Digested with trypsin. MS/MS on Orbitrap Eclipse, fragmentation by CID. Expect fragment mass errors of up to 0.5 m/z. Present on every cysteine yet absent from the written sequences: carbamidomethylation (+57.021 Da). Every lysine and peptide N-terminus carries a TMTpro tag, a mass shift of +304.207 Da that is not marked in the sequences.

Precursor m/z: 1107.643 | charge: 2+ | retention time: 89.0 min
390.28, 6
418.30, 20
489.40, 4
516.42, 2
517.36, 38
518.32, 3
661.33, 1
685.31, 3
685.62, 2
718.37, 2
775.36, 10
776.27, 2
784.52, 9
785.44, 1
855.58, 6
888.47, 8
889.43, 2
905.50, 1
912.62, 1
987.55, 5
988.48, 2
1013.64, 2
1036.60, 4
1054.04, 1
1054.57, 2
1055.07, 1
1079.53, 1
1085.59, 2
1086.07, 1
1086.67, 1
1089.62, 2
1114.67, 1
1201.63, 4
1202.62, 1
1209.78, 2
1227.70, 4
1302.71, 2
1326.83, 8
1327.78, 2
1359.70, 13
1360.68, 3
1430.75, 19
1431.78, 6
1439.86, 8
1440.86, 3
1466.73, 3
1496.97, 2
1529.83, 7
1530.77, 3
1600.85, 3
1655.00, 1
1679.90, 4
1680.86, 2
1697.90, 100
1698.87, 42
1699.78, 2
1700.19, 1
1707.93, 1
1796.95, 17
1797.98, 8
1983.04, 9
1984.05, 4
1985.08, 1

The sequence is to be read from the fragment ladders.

A neutral mass of 2213.271 Da follows from the precursor at m/z 1107.643 with charge 2+.

y series | from C-terminus | start H2O + H+ (19.018):
y(n) 661.33: +642.31 = a gap, not read here
y(n) 718.37: +57.04 = G
y(n) 775.36: +56.99 = G
y(n) 888.47: +113.11 = L/I
y(n) 987.55: +99.08 = V
y(n) 1201.63: +214.08 = possibly D + V, or L/I + T (order not shown)
y(n) 1302.71: +101.08 = T
y(n) 1359.70: +56.99 = G
y(n) 1430.75: +71.05 = A
y(n) 1529.83: +99.08 = V
y(n) 1600.85: +71.02 = A
y(n) 1697.90: +97.05 = P
y(n) 1796.95: +99.05 = V
Remaining mass between the last y ion and MH+: 417.33 = L/I with the terminal +304.21

b ladder, read from the N-terminal end, beginning with a proton (1.007):
b1 418.30: +417.29 = L/I with the terminal +304.21
b2 517.36: +99.06 = V
b4 685.31: +167.95 = possibly A + P (order not shown)
b5 784.52: +99.21 = V
b6 855.58: +71.06 = A
b7 912.62: +57.04 = G
b8 1013.64: +101.02 = T
b9 1114.67: +101.03 = T
b10 1227.70: +113.03 = L/I
b11 1326.83: +99.13 = V
b12 1439.86: +113.03 = L/I
b13 1496.97: +57.11 = G
b15 1655.00: +158.03 = possibly A + S, or G + T (order not shown)
b(n) 1983.04: +328.04 = a gap, not read here
Subtracting water and the last b ion from MH+: 213.23 = possibly G + R, or N + V (order not shown)

b 1655.00 plus y 661.33 differs from the neutral mass plus two protons by 101.04 = T

These singly charged ions give only part of the sequence: LVPAVAGTTLVLGGT[328.04 Da][213.23 Da]. Leu and Ile weigh the same, so both are written L.

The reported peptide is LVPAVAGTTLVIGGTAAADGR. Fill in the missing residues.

328.04 = AAAD (calculated 328.138)
213.23 = GR (calculated 213.123)
Its calculated mass is 2213.270 Da, and the precursor gives 2213.271.

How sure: 99%
Assigned peaks: y7 (661.33) | y8 (718.37) | y9 (775.36) | y10 (888.47) | y11 (987.55) | y13 (1201.63) | y14 (1302.71) | y15 (1359.70) | y16 (1430.75) | y17 (1529.83) | y18 (1600.85) | y19 (1697.90) | y20 (1796.95) | b1 (418.30) | b2 (517.36) | b4 (685.31) | b5 (784.52) | b6 (855.58) | b7 (912.62) | b8 (1013.64) | b9 (1114.67) | b10 (1227.70) | b11 (1326.83) | b12 (1439.86) | b13 (1496.97) | b15 (1655.00) | b19 (1983.04) | y19-H2O (1679.90) | b10-H2O (1209.78) | a1 (390.28) | a2 (489.40) | b2 isotope (518.32) | y9 isotope (776.27) | b5 isotope (785.44) | y10 isotope (889.43) | y11 isotope (988.48) | y13 isotope (1202.62) | b11 isotope (1327.78) | y15 isotope (1360.68) | y16 isotope (1431.78) | b12 isotope (1440.86) | y17 isotope (1530.77) | y19 isotope (1698.87) | y20 isotope (1797.98) | b19 isotope (1984.05)